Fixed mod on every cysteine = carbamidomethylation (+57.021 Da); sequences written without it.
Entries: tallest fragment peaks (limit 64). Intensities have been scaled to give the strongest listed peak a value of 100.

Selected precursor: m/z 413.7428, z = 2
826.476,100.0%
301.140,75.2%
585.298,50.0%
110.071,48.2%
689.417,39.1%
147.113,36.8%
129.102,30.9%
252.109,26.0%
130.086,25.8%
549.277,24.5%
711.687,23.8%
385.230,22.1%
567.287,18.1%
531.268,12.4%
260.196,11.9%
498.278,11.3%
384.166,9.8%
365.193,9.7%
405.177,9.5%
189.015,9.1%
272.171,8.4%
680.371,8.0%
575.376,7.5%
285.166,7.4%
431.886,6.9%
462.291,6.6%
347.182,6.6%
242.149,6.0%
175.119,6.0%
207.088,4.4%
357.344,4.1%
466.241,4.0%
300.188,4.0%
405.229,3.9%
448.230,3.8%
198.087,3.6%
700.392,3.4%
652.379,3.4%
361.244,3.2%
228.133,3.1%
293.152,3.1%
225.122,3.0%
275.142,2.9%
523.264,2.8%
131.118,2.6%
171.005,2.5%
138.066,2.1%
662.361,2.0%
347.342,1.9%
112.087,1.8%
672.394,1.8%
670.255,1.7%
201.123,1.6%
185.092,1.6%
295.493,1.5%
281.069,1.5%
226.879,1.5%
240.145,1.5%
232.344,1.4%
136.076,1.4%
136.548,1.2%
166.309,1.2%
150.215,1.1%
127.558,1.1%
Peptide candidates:
1. HNLTTLK (confidence 0.99)
Formula: C36H63N11O11
Calculated mass: 825.4709 Da
Cleavages seen: 6 of 6
Precursor neutral mass: 825.471 Da
Labelled peaks: imm. H 110.071; y1-H2O 129.102; y1-NH3 130.086; y1 147.113; b2 252.109; y2 260.196; b5-H2O 2+ 275.142; b3-H2O 347.182; y3 361.244; b3 365.193; precursor-NH3 2+ 405.229; b4-H2O 448.230; y4 462.291; b4 466.241; b5-H2O 549.277; b5 567.287; y5 575.376; a6 652.379; b6-H2O 662.361; y6-NH3 672.394; b6 680.371; y6 689.417; precursor 826.476

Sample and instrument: The digest was prepared with trypsin. Spectrometer: Orbitrap Fusion Lumos. Fragments with a clear isotope pattern were recalculated as singly charged ions.